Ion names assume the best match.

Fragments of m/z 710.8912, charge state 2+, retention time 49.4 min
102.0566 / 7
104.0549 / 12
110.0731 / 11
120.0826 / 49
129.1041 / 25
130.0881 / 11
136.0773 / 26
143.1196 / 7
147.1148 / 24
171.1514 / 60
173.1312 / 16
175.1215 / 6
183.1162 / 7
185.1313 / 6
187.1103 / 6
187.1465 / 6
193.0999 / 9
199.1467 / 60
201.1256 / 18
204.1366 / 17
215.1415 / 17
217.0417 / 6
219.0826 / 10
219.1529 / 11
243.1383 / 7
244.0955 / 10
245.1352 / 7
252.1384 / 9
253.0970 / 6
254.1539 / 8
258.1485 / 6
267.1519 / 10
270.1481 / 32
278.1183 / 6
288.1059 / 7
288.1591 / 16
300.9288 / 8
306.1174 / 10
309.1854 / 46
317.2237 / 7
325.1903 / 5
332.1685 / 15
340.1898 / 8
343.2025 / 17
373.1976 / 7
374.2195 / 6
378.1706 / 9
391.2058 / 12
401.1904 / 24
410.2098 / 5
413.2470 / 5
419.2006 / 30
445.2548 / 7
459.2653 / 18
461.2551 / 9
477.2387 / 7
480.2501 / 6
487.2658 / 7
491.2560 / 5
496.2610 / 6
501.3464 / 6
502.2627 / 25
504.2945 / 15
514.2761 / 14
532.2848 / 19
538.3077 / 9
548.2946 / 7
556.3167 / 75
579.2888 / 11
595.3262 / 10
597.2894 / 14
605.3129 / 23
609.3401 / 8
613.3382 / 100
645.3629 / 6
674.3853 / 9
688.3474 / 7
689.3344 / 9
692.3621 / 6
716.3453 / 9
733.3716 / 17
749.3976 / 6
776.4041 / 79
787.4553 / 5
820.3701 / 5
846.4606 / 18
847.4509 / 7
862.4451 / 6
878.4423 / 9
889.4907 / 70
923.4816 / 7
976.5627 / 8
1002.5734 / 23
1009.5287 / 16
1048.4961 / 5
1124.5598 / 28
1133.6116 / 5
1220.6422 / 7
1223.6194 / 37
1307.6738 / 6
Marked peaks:
147.1148: y1
204.1366: y2
459.2653: y5
556.3167: y6
613.3382: y7
776.4041: y8
889.4907: y9
445.2548: y9^2
1002.5734: y10
1133.6116: y11
1220.6422: y12
1307.6738: y13
201.1256: b2
288.1591: b3
419.2006: b4
532.2848: b5
645.3629: b6
129.1041: y1-H2O
130.0881: y1-NH3
187.1103: y2-NH3
538.3077: y6-H2O
595.3262: y7-H2O
183.1162: b2-H2O
270.1481: b3-H2O
401.1904: b4-H2O
514.2761: b5-H2O
847.4509: b8-H2O
173.1312: a2
391.2058: a4
504.2945: a5
219.0826: SM internal
245.1352: MI internal
252.1384: GPP internal
288.1059: SSM-H2O internal
306.1174: SSM internal
332.1685: SMI internal
410.2098: PPGTG internal
104.0549: Imm-M
136.0773: Imm-Y
Possible sequences: {"LSSMILYGPPGTGK": "99%"}
Modified residues: none
Calculated mass: 1419.7432 Da
Precursor error: +17.3 ppm
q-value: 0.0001
Measured neutral mass: 1419.768 Da
Stretches of unproven order: P10-T12

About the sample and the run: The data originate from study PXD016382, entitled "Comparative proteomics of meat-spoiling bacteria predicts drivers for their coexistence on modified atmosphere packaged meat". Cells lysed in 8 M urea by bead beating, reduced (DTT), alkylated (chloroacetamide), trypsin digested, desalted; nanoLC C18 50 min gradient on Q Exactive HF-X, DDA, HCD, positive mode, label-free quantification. Sample details: material: bacterial cells; medium: meat simulation medium; time: exponential growth phase. Cleavage enzyme: trypsin. Peptides were fragmented with HCD and the spectra were recorded on Q Exactive HF-X.